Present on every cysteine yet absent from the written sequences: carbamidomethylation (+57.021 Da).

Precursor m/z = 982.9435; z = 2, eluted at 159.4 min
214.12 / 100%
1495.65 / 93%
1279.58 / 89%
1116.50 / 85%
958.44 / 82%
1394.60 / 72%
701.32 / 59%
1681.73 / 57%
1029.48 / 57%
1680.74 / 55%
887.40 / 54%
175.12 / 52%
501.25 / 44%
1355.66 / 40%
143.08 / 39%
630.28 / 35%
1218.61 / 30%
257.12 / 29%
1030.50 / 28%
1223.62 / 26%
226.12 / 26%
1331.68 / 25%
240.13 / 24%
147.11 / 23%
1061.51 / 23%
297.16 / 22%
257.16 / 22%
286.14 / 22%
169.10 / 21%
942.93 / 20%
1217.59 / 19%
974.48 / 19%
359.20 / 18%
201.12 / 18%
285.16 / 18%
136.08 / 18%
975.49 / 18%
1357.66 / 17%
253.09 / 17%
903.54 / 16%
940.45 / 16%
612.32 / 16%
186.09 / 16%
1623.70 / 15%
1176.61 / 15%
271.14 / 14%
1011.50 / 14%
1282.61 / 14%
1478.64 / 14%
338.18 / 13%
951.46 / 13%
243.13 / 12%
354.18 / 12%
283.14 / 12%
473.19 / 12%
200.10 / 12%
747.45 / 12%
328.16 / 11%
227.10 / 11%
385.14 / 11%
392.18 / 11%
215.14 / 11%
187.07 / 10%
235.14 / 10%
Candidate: AAAAGQTDYSAAWAEYYR
Confidence: 99%
PTMs: none
Chemical formula: C88H121N23O29
Calculated monoisotopic mass: 1963.8701 Da
Precursor error: +1.2 ppm
Matched intensity: 59%
Bonds covered: 16 of 17
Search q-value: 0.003
From protein: Far upstream element-binding protein 2 (khsrp, A0A8M1ND02)
Residues: 623-640
Specificity: one end was not made by the enzyme
Stretches of unproven order: none
Assignments: 136.08: immonium Y | 143.08: b2 | 175.12: y1 | 186.09: GQ internal | 214.12: b3 | 257.12: AGQ internal | 257.16: a4 | 271.14: AAAG internal | 285.16: b4 | 328.16: AAGQ internal | 338.18: y2 | 501.25: y3 | 630.28: y4 | 701.32: y5 | 887.40: y6 | 958.44: y7 | 1029.48: y8 | 1116.50: y9 | 1279.58: y10 | 1394.60: y11 | 1478.64: y12-NH3 | 1495.65: y12 | 1623.70: y13 | 1680.74: y14

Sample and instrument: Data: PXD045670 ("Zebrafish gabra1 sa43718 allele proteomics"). The material is from Danio rerio. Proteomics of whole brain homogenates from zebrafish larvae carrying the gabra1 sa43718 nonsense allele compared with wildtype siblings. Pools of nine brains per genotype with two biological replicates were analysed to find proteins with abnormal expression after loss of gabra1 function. TCA precipitation, PreOmics iST tryptic digestion, C18 nanoLC (180 min gradient), Q Exactive Plus DDA top10 positive mode, label-free spectral counts. Conditions of this sample: material: whole brain homogenate. The digesting enzyme was trypsin.